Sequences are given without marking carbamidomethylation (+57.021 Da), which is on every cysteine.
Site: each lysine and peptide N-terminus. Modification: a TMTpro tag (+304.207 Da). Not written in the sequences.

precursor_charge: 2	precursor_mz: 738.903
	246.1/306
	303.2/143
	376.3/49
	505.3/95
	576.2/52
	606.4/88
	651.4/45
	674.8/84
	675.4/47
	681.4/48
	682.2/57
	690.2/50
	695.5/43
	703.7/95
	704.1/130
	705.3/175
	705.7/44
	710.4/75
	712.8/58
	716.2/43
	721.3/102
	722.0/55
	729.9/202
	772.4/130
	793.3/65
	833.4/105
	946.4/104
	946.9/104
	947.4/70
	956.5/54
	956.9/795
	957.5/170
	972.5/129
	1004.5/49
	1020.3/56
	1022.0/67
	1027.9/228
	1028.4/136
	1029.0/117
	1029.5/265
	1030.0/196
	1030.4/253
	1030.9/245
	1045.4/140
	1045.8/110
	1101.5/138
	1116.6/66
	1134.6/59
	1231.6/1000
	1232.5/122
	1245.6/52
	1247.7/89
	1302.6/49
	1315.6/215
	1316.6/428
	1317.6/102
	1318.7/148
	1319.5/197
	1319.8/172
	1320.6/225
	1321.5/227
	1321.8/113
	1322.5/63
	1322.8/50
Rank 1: AEAEQLVADAR (very high)
Chemical formula: C56[13C]7H106N16[15N]2O22 | Calculated monoisotopic mass: 1475.7905 Da | From protein: Putative M protein (KY5_5515c, A0A291QGF4) | Location: 307-317 | Species: Streptomyces formicae
Ions assigned: 1231.6 = b9; 246.1 = y2; 729.9 = parent-H2O²⁺; 705.3 = b4; 1045.4 = b7; 1101.5 = y10; 772.4 = y7; 972.5 = y9; 1232.5 = b9 M+1; 833.4 = b5; 946.4 = b6; 505.3 = b2; 1116.6 = b8; 576.2 = b3; 376.3 = b1; 1302.6 = b10

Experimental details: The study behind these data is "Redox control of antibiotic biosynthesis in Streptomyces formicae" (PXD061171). organism=Streptomyces formicae. Experimental condition: material: whole-cell biomass; medium: SFM agar; time: 5 days growth. The protease used was trypsin. Spectra were acquired by CID fragmentation; the instrument was Orbitrap Eclipse. Expect fragment mass errors of up to 0.5 m/z.